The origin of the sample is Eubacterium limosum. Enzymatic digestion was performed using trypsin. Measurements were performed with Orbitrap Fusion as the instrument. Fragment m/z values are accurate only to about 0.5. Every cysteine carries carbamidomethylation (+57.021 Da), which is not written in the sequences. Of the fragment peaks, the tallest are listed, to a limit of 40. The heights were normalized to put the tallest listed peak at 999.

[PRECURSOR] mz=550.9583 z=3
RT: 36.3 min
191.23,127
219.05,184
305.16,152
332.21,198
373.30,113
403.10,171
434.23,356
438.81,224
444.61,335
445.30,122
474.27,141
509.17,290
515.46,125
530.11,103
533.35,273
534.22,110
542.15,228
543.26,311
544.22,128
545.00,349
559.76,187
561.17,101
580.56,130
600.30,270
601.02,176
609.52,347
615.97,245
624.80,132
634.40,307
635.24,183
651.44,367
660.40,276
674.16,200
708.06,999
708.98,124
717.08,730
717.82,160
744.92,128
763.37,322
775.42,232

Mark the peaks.
y3+: 305.16
y4+: 434.23
y5+: 533.35
y6+: 634.40
y7+: 763.37
y8++: 438.81
y12++: 624.80
y13++: 660.40
y14++: 717.08
b2+: 219.05
b3+: 332.21
b4+: 403.10
b5+: 474.27
b6+: 561.17
b8+: 775.42
b9++: 444.61
b11++: 559.76
b12++: 609.52
b13++: 674.16
b14++: 717.82
b6-H2O+: 543.26
b12-H2O++: 600.30
prec-H2O+++: 545.00
y5+ iso1: 534.22
b6-H2O+ iso1: 544.22

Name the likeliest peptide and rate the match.
AFLAASDVLETVESAK (99%)

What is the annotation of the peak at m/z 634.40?
The ion y6+ gives the peak at m/z 634.40; it corresponds to the last 6 residues (TVESAK), charge 1+.

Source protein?
Dihydrolipoyl dehydrogenase (lpd, A0A6N2YYR4), residues 48 to 63; the same sequence is also encoded elsewhere (other genes: 1).